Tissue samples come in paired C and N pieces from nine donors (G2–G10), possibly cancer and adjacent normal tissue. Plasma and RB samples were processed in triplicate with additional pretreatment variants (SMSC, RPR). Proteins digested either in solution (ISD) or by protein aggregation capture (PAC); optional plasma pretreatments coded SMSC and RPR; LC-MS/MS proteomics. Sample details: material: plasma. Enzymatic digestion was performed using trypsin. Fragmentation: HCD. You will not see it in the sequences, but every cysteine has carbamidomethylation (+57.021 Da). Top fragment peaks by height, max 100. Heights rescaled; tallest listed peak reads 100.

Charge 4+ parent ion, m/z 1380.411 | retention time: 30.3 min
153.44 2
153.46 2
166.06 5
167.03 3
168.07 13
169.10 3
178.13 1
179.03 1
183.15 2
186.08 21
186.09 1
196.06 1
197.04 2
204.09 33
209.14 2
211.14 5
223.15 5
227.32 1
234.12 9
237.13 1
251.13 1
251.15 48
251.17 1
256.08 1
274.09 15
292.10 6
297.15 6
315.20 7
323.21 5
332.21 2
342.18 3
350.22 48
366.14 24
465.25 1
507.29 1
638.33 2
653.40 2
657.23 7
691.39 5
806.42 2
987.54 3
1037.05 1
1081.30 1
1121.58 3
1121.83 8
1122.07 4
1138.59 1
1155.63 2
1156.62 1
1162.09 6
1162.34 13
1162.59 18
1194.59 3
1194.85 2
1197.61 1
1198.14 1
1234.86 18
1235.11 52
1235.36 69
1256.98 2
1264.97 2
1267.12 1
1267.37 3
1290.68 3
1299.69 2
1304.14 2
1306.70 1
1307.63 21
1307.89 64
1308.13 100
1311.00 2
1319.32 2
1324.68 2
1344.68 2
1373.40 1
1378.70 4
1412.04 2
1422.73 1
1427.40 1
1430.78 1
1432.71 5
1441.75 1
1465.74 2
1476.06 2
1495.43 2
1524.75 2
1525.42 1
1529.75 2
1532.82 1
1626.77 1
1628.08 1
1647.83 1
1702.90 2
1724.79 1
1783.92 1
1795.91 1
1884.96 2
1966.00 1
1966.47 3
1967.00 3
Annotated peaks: nothing assigned
Top hit: no peptide assigned
Observed mass: 5517.615 Da